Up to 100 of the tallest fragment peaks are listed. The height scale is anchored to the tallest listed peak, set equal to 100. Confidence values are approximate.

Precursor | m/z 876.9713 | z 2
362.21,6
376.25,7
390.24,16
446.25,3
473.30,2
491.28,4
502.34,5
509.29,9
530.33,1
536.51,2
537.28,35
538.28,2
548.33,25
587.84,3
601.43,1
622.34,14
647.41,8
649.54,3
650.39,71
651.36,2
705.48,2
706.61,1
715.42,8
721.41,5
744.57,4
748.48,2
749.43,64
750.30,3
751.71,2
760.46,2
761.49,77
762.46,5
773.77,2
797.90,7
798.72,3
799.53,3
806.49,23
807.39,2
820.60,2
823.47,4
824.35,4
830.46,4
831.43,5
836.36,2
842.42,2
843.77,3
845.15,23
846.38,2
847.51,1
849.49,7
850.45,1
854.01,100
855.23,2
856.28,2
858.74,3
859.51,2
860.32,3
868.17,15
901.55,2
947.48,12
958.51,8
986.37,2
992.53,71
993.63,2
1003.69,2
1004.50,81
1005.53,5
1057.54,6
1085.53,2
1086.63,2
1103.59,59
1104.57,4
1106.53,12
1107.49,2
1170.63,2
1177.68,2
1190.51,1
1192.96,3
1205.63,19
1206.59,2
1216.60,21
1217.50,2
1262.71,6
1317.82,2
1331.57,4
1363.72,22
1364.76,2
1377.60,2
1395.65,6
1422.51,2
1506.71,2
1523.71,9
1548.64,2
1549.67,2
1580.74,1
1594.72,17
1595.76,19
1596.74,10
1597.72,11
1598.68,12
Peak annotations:
376.25 → y1
491.28 → y2
548.33 → y3
647.41 → y4
761.49 → y5
947.48 → y7
1004.50 → y8
1103.59 → y9
1216.60 → y10
1363.72 → y11
390.24 → b1
537.28 → b2
650.39 → b3
749.43 → b4
806.49 → b5
992.53 → b7
1106.53 → b8
1205.63 → b9
1262.71 → b10
473.30 → y2-H2O
362.21 → a1
509.29 → a2
622.34 → a3
721.41 → a4
849.49 → a6
868.17 → precursor-H2O 2+
538.28 → b2 iso1
651.36 → b3 iso1
750.30 → b4 iso1
762.46 → y5 iso1
807.39 → b5 iso1
993.63 → b7 iso1
1005.53 → y8 iso1
1104.57 → y9 iso1
1107.49 → b8 iso1
1206.59 → b9 iso1
1217.50 → y10 iso1
1364.76 → y11 iso1
Peptide call: [+229.1629]-C[+57.0215]FIVGADNVGS[+27.9949]K[+229.1629] (good)
Formula: C71[13C]8H127N17[15N]2O23S
Calculated mass: 1751.9282 Da
Intensity explained: 67%
Backbone bonds with an ion: 10 of 11
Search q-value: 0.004
Residues the ladder does not order: A6-D7

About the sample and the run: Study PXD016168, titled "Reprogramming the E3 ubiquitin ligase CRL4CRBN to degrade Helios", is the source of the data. The sample analysed here came from Homo sapiens. Experimental condition: run type: fraction series; strain: Jurkat; material: cells; health: T-cell acute lymphoblastic leukemia cell line; time: 4 hours; tmt channels: vehicle (DMSO) x3, ALV1 1 µM, ALV2 1 µM; fraction: 2. Cleavage enzyme: trypsin. Run on Orbitrap Fusion Lumos, fragmented with CID. Low-resolution MS/MS; allow 0.5 m/z on fragment masses.